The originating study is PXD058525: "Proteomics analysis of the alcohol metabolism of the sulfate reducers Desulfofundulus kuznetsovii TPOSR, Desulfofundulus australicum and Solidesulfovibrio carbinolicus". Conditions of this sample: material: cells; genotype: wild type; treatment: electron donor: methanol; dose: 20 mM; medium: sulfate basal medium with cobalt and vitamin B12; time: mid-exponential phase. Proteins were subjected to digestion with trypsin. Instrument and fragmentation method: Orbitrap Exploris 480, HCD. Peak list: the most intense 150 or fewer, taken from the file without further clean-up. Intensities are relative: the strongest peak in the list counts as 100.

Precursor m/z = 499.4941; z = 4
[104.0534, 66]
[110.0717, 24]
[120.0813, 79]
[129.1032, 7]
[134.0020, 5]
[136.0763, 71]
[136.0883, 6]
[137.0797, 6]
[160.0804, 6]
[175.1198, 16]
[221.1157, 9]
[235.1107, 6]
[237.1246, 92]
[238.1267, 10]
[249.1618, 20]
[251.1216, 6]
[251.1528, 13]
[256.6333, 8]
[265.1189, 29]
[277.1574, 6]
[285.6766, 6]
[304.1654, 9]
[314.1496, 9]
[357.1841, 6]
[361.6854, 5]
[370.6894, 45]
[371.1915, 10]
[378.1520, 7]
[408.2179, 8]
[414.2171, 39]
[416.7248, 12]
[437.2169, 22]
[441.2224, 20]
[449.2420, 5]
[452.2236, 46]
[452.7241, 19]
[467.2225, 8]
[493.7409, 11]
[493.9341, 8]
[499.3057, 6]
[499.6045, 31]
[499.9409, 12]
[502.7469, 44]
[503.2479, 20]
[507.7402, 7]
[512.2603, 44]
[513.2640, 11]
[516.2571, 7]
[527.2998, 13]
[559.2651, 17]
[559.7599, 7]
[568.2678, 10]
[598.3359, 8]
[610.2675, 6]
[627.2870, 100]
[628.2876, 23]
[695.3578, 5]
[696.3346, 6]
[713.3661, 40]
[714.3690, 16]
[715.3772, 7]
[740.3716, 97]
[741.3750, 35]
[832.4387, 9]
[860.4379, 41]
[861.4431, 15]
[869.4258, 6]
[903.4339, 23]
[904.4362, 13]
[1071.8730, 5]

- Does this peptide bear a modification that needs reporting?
  No, none.

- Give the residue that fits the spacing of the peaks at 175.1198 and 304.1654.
  Delta = 129.0456; match: glutamate (E) (residue mass 129.0426).

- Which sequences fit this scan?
  1) YLHLADFMTYLDAHER (prob. 0.99)

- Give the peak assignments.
  175.1198 -> y1 | 304.1654 -> y2 | 441.2224 -> y3 | 221.1157 -> y3++ | 512.2603 -> y4 | 256.6333 -> y4++ | 627.2870 -> y5 | 314.1496 -> y5++ | 740.3716 -> y6 | 370.6894 -> y6++ | 903.4339 -> y7 | 452.2236 -> y7++ | 502.7469 -> y8++ | 568.2678 -> y9++ | 277.1574 -> b2 | 414.2171 -> b3 | 527.2998 -> b4 | 598.3359 -> b5 | 713.3661 -> b6 | 357.1841 -> b6++ | 860.4379 -> b7 | 610.2675 -> y5-NH3 | 361.6854 -> y6-H2O++ | 493.7409 -> y8-H2O++ | 559.2651 -> y9-H2O++ | 559.7599 -> y9-NH3++ | 695.3578 -> b6-H2O | 249.1618 -> a2 | 499.3057 -> a4 | 832.4387 -> a7 | 237.1246 -> internal TY-CO | 251.1528 -> internal LH | 265.1189 -> internal TY | 437.2169 -> internal HLAD | 104.0534 -> imm. M | 110.0717 -> imm. H | 120.0813 -> imm. F | 136.0763 -> imm. Y | 137.0797 -> imm. Y 13C | 238.1267 -> internal TY-CO 13C | 371.1915 -> y6++ 13C | 452.7241 -> y7++ 13C | 503.2479 -> y8++ 13C | 513.2640 -> y4 13C | 628.2876 -> y5 13C | 714.3690 -> b6 13C | 715.3772 -> b6 13C2 | 741.3750 -> y6 13C | 861.4431 -> b7 13C | 904.4362 -> y7 13C

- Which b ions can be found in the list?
  b2, b3, b4, b5, b6 and b7.

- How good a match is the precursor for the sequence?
  The calculated m/z is 499.4912, so the error is +5.8 ppm.

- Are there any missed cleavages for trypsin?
  Zero.

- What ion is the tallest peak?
  That peak, m/z 627.2870, is y5: the last 5 residues (DAHER), charge 1+.